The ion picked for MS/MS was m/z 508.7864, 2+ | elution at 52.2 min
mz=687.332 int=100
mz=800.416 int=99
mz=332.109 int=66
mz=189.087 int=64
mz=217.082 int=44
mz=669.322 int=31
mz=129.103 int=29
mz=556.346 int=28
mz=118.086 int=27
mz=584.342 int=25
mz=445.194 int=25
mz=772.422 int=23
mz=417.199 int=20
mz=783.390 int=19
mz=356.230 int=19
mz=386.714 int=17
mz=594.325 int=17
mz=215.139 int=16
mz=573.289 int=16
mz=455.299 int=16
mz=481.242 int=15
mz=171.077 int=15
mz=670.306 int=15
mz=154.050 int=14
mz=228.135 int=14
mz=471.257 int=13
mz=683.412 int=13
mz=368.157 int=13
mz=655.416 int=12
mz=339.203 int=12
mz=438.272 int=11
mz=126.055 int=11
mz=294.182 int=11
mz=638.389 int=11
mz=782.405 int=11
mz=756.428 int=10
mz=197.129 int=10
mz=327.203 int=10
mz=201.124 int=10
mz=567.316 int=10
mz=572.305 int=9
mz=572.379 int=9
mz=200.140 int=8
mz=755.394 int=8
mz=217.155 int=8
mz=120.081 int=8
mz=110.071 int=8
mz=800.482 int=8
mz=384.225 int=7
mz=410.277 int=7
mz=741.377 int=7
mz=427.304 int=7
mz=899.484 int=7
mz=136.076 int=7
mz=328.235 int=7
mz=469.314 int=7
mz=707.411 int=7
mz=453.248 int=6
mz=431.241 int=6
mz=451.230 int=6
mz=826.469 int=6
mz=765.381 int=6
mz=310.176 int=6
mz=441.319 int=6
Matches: {"SEDIKNLVV": "almost certain"}
Molecular formula: C44H77N11O16
Calculated monoisotopic mass: 1015.5550 Da
Precursor error: +3.2 ppm
Bond coverage: 7 of 8
Organism: Homo sapiens
Measured neutral mass: 1015.558 Da
What each peak is:
* 118.086 = y1
* 217.155 = y2
* 572.379 = y5
* 800.482 = y7
* 217.082 = b2
* 332.109 = b3
* 445.194 = b4
* 573.289 = b5
* 687.332 = b6
* 800.416 = b7
* 899.484 = b8
* 669.322 = b6-H2O
* 670.306 = b6-NH3
* 782.405 = b7-H2O
* 783.390 = b7-NH3
* 189.087 = a2
* 417.199 = a4
* 772.422 = a7
* 200.140 = internal NL-CO
* 228.135 = internal NL
* 327.203 = internal NLV
* 356.230 = internal IKN
* 455.299 = internal KNLV
* 469.314 = internal IKNL
* 471.257 = internal DIKN

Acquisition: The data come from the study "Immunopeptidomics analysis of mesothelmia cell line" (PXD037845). The specimen is from Homo sapiens. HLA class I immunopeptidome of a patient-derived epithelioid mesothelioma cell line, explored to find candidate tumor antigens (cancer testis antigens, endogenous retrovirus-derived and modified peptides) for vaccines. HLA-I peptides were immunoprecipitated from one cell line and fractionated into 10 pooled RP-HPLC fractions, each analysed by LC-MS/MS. Cryomilled cells lysed in IGEPAL buffer; HLA-I complexes captured with W6/32 antibody, eluted with 10% acetic acid, RP-HPLC fractionated into 48 fractions concatenated to 10; nanoLC C18 Orbitrap Fusion DDA, HCD, no enzyme. Measurement was carried out with no protease digestion. Data acquired on Orbitrap Fusion.